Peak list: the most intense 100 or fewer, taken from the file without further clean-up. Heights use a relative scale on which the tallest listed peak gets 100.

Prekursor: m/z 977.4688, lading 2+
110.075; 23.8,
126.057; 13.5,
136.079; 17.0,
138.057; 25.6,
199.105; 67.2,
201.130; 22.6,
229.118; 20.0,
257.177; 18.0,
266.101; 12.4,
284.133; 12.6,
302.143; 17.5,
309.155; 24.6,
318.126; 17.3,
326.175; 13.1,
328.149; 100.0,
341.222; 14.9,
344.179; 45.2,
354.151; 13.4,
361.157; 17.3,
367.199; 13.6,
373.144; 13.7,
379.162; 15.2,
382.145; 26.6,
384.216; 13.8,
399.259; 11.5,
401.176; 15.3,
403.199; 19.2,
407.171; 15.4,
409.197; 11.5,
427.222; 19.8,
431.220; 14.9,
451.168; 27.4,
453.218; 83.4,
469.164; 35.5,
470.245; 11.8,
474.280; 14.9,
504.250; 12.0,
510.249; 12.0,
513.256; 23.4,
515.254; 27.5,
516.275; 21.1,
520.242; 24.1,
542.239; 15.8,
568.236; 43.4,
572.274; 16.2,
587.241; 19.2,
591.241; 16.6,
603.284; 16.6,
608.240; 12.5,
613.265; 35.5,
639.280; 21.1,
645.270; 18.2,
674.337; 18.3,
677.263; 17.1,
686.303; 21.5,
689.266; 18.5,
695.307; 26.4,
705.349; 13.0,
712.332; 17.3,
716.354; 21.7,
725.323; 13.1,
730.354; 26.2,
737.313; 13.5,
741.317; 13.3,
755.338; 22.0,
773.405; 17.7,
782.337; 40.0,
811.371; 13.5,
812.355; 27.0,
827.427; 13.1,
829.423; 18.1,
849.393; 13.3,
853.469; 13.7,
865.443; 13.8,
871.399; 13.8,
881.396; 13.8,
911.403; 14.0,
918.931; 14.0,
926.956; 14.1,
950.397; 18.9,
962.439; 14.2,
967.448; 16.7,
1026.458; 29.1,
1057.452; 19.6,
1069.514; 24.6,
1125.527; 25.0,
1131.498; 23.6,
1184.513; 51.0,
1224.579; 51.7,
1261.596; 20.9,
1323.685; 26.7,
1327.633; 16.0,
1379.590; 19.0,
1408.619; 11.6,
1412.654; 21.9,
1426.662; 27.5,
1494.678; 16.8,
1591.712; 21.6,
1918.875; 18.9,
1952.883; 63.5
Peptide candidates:
1) TPEVTCVVVDVSHEDPEV 99%
PTMs: none | Molecular formula: C83H132N20O32S | Monoisotopic mass: 1952.9037 Da | Precursor mass error: +9.9 ppm | Intensity explained: 29% | Bond coverage: 13 of 17 | Neutral mass: 1952.923 Da
Explained peaks: b3 at 328.15 | b2 at 199.11 | y11 at 1224.58 | y3 at 344.18 | b6-H2O at 613.27 | y9 at 1026.46 | y13 at 1426.66 | y7 at 812.36 | b7 at 730.35 | y10 at 1125.53 | imm(H) at 110.08 | y14-H2O++ at 755.34 | y2-H2O at 229.12 | b4 at 427.22 | b8 at 829.42 | b7-H2O at 712.33 | y17++ at 926.96 | b17++ at 918.93 | y8 at 911.40 | y3-H2O at 326.18 | y6 at 725.32 | b5-H2O at 510.25 | y13-H2O at 1408.62

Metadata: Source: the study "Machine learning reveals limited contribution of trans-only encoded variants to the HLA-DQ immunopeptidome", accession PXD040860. Derived from Homo sapiens. No protease was added before measurement. The mass spectrometer used for acquisition was TripleTOF 5600.